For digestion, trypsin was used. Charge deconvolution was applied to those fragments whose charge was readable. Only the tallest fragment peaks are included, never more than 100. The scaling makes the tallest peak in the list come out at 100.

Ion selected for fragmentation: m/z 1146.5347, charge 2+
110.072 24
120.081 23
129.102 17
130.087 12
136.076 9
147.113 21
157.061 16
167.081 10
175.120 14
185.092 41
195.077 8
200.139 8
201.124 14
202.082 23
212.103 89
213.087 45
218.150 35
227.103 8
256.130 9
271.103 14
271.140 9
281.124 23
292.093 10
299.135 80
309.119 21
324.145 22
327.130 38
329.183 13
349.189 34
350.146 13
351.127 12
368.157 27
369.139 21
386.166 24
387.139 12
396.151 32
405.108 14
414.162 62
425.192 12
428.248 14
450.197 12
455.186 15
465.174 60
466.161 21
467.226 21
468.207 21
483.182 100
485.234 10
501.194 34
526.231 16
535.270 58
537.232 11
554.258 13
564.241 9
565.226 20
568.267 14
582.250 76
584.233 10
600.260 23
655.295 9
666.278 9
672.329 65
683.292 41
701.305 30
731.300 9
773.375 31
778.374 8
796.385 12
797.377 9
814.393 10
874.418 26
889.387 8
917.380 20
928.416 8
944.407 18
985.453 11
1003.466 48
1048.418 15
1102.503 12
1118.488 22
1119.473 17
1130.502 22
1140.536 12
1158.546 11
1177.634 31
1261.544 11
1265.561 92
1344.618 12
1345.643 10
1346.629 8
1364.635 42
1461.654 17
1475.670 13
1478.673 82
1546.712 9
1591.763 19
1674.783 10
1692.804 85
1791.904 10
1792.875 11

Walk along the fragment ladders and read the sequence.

The neutral mass is 2291.055 Da for the 2+ precursor at m/z 1146.5347.

Reading from the C-terminal end, the y series starts at water plus a proton (19.018):
y1 147.113: +128.095 = K
y2 218.150: +71.037 = A
y3 349.189: +131.039 = M
y4 535.270: +186.081 = W
y5 672.329: +137.059 = H
y6 773.375: +101.046 = T
y7 874.418: +101.043 = T
y8 1003.466: +129.048 = E
y9 1118.488: +115.022 = D
y10 1265.561: +147.073 = F
y11 1364.635: +99.074 = V
y12 1478.673: +114.038 = N
y13 1591.763: +113.090 = L/I
y14 1692.804: +101.041 = T
Step from the last y ion to MH+: 599.26 = an open gap

b ions in order from the N-terminus, measured from a proton (1.007):
b2 213.087: +212.080 = possibly D + P (order not shown)
b3 327.130: +114.043 = N
b4 414.162: +87.032 = S
b5 501.194: +87.032 = S
b6 600.260: +99.066 = V
b7 701.305: +101.045 = T
b8 814.393: +113.088 = L/I

These singly charged ions give only part of the sequence: <gap 212.080>NSSVTLNVFDETTHWMAK. L is written for L/I.

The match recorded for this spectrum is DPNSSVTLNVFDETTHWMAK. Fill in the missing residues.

212.080 = DP (calculated 212.080)
The whole peptide comes to 2291.053 Da, against 2291.055 measured.

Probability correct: 99%
Identified fragments: H immonium 110.072 | F immonium 120.081 | y(1)-H2O 129.102 | y(1)-NH3 130.087 | y(1) 147.113 | a(2) 185.092 | b(2)-H2O 195.077 | y(2)-H2O 200.139 | y(2)-NH3 201.124 | internal NS 202.082 | internal PN 212.103 | b(2) 213.087 | y(2) 218.150 | a(3) 299.135 | b(3)-H2O 309.119 | internal HW 324.145 | b(3) 327.130 | internal TLN 329.183 | y(3) 349.189 | a(4) 386.166 | b(4)-H2O 396.151 | b(4) 414.162 | internal THW 425.192 | internal VTLN 428.248 | internal HWM 455.186 | b(5)-H2O 483.182 | internal PNSSV 485.234 | b(5) 501.194 | y(4) 535.270 | b(6)-H2O 582.250 | b(6) 600.260 | y(5) 672.329 | b(7) 701.305 | y(6) 773.375 | y(13)^2 796.385 | b(8) 814.393 | y(7) 874.418 | y(8)-H2O 985.453 | y(8) 1003.466 | y(9) 1118.488 | y(10) 1265.561 | y(11)-H2O 1346.629 | y(11) 1364.635 | y(12)-NH3 1461.654 | y(12) 1478.673 | y(13) 1591.763 | y(14)-H2O 1674.783 | y(14) 1692.804